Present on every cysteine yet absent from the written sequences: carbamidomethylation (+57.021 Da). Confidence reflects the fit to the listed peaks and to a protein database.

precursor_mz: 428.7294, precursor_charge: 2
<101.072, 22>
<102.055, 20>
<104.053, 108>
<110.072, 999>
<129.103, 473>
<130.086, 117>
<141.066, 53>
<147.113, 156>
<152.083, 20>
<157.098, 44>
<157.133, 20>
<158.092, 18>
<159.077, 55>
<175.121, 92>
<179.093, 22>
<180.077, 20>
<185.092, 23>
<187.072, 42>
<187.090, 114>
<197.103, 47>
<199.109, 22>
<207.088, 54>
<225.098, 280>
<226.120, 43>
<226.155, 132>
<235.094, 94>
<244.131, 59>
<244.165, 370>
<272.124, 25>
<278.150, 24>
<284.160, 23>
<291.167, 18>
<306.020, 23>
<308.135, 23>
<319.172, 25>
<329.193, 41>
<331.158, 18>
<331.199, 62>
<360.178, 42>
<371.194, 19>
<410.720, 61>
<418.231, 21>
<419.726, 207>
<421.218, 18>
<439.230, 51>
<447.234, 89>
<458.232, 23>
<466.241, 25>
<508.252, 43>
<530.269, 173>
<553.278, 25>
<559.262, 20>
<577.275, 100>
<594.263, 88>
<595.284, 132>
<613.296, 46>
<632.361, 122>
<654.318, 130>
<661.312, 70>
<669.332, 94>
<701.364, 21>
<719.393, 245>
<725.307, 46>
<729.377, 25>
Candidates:
1) HSTLSSPK, probability 99%
Modifications: none
Monoisotopic mass: 855.4450 Da
Precursor error: -0.9 ppm
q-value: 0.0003
Protein: Pleckstrin homology domain-containing family A member 5 (PLEKHA5, Q9HAU0)
Position in protein: 521-528
Species: Homo sapiens
Order not fixed by the main ion series: T3-L4
Fragment assignments:
ion	m/z
immonium H	110.072
y1-H2O	129.103
y1-NH3	130.086
y1	147.113
internal-SP-CO	157.098
internal-SP	185.092
a2	197.103
b2-H2O	207.088
b2	225.098
y2-H2O	226.155
y2	244.165
internal-SSP	272.124
b3-H2O	308.135
y3	331.199
y4	418.231
precursor-H2O^2	419.726
b4-H2O	421.218
b4	439.230
b5-H2O	508.252
b6-H2O	595.284
b6	613.296
y6	632.361
y7	719.393
Probable second peptide in the scan: MMM[+15.9949]QSGR, 2+, precursor 428.68. Ions: y3 319.172, y4 447.234, y5 594.263, y6 725.307

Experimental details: Organism(s): Homo sapiens. Conditions of this sample: run type: fraction series; material: kidney cortex biopsy, pooled; fraction: gel slice 06. The digestion used trypsin. Recorded on Q Exactive HF.